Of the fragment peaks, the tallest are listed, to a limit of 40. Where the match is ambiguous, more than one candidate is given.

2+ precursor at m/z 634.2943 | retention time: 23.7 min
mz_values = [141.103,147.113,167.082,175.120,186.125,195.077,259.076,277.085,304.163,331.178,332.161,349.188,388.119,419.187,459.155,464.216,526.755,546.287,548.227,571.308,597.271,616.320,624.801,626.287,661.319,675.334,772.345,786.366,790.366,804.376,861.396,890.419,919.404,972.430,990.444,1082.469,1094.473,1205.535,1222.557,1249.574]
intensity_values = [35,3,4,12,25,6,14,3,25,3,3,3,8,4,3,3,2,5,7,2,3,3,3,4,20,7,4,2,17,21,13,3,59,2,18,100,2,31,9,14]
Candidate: [Carbamidomethyl]-KYDEELEER
Assignment confidence: 0.75
Other possibilities: K[Carbamidomethyl]YDEELEER - 0.15
Localization is not certain.
Taxon: Homo sapiens
Fragment assignments under the best match: y1 175.12, b1 186.13, y2 304.16, b2-H2O 331.18, b2-NH3 332.16, b2 349.19, b3 464.22, y4 546.29, y5 675.33, y6-H2O 786.37, y6 804.38, y7 919.40, y8 1082.47

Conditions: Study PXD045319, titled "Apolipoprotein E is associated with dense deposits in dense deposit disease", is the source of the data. Taxonomy: Homo sapiens. FFPE kidney sections; glomeruli laser-microdissected, heat-extracted in Tris/zwittergent, reduced (TCEP), alkylated, trypsin/LysC digested; nanoLC C18 80-min gradient, DDA on Orbitrap Exploris 480 or Q Exactive HF. Sample details: material: laser-microdissected glomeruli (FFPE kidney biopsy); clinical group: dense deposit disease. Proteins were proteolysed with trypsin.